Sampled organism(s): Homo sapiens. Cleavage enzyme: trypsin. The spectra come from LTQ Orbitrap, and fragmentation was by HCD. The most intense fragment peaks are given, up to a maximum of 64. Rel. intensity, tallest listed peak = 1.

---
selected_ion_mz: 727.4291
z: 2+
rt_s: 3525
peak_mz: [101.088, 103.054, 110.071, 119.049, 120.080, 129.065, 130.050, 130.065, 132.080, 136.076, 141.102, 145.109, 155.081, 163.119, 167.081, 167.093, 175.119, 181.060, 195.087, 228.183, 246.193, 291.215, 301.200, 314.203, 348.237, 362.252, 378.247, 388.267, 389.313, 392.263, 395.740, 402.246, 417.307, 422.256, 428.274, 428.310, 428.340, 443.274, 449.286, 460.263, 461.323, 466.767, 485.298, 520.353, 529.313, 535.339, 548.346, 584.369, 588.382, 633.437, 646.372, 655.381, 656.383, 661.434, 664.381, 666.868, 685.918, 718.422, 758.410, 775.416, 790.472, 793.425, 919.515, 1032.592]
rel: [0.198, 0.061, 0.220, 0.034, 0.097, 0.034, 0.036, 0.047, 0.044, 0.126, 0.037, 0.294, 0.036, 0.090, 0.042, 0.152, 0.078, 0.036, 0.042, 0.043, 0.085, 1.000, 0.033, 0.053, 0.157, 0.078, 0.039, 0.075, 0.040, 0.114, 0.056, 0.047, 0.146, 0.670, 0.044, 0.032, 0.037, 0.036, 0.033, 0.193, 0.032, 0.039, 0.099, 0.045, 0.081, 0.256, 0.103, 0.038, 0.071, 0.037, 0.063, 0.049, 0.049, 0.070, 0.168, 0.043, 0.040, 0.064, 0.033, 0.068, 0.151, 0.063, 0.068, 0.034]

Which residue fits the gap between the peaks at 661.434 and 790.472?
The gap equals 129.038 and corresponds to glutamate (E), which has a residue mass of 129.043.

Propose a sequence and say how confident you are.
(itraq4)-K(itraq4)MLEEIMK(itraq4)
Confidence: near certain

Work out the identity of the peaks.
- y(1) +K(itraq4), 291.22
- y(2) +M, 422.26
- y(3) +I, 535.34
- y(4) +E, 664.38
- y(5) +E, 793.43
- b(1) +(itraq4)-K(itraq4), 417.31
- b(2) +M, 548.35
- b(3) +L, 661.43
- b(4) +E, 790.47
- b(4) 2+, 395.74
- b(5) +E, 919.52
- b(5) 2+, 460.26
- b(6) +I, 1032.59
- y(4)-H2O, 646.37
- y(5)-H2O, 775.42
- a(1), 389.31
- a(2), 520.35
- a(3), 633.44
- precursor-H2O 2+, 718.42
- tag ion, 145.11

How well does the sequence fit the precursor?
The calculated m/z comes out at 727.4278, for an error of +1.8 ppm.

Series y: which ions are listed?
y1, y2, y3, y4 and y5.